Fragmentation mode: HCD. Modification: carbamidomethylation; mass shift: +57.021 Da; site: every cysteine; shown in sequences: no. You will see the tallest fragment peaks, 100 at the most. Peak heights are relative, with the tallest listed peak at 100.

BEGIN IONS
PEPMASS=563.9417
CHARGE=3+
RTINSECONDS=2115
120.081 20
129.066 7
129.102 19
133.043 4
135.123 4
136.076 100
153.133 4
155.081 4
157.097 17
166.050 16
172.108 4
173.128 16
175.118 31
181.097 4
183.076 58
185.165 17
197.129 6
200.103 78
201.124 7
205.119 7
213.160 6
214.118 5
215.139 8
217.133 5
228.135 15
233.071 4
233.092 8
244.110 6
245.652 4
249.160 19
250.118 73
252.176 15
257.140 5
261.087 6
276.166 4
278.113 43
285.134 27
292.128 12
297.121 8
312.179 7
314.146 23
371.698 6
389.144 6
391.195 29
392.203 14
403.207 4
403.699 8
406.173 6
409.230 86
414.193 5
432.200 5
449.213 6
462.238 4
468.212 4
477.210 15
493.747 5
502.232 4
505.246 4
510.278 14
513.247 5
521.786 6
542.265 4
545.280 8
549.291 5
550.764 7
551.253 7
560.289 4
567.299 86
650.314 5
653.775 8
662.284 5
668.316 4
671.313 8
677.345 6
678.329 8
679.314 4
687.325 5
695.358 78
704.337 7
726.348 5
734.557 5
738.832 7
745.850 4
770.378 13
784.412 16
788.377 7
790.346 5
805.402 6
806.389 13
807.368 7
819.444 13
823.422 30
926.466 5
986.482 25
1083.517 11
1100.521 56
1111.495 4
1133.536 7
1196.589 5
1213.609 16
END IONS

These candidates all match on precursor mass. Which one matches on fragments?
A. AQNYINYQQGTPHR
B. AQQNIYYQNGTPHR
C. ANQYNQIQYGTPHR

Answer: A
Per candidate, the matched b and y ions number 17 for A, 8 for B and 9 for C.

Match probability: 99%
Identified fragments: [(136.076, "immonium Y"), (567.299, "y5"), (409.230, "y3"), (200.103, "b2"), (695.358, "y6"), (250.118, "internal NY-CO"), (183.076, "b2-NH3"), (1100.521, "y9"), (278.113, "internal NY"), (175.118, "y1"), (823.422, "y7"), (391.195, "internal NYI"), (986.482, "y8"), (314.146, "b3"), (1213.609, "y10"), (228.135, "internal IN"), (477.210, "b4"), (392.203, "y3-NH3"), (510.278, "y4"), (806.389, "y7-NH3"), (292.128, "internal YQ"), (678.329, "y6-NH3"), (297.121, "b3-NH3"), (403.699, "y7-NH3 2+"), (205.119, "y3 2+"), (550.764, "y9 2+"), (312.179, "y2"), (704.337, "b6"), (677.345, "y6-H2O"), (805.402, "y7-H2O"), (406.173, "internal QNY"), (449.213, "a4"), (493.747, "y8 2+"), (549.291, "y5-H2O"), (1196.589, "y10-NH3"), (172.108, "a2"), (403.207, "y7-H2O 2+")]